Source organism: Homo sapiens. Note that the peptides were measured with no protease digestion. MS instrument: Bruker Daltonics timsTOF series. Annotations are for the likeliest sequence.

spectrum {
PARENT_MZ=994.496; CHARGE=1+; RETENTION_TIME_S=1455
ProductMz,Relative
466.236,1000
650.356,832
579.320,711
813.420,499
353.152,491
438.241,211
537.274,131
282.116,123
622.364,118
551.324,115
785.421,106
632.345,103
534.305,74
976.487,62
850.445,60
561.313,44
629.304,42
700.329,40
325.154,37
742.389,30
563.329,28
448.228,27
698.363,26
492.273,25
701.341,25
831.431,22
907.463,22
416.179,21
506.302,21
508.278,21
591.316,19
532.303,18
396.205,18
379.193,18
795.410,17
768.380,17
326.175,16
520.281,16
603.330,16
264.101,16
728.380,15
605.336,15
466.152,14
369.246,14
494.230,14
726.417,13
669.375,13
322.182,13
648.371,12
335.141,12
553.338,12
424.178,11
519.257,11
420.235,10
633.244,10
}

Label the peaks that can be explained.
y3 +AYY at 416.18, y7 at 850.45, y8 +G at 907.46, b3 +SGH at 282.12, b4 +A at 353.15, b5 +I at 466.24, b6 +I at 579.32, b7 +A at 650.36, b8 +Y at 813.42, b4-18 at 335.14, b5-18 at 448.23, b6-18 at 561.31, b7-18 at 632.35, b8-18 at 795.41, a4 at 325.15, a5 at 438.24, a6 at 551.32, a7 at 622.36, a8 at 785.42, parent-18 at 976.49, internal HAI at 322.18, internal AIIA at 369.25

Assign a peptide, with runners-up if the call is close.
  SGHAIIAYY (99%)

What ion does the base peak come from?
The peak at m/z 466.236 comes from b5, that is, the first 5 residues (SGHAI), charge 1+.

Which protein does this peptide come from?
ATP-dependent zinc metalloprotease YME1L1 (YME1L1, Q96TA2), residues 601 to 609.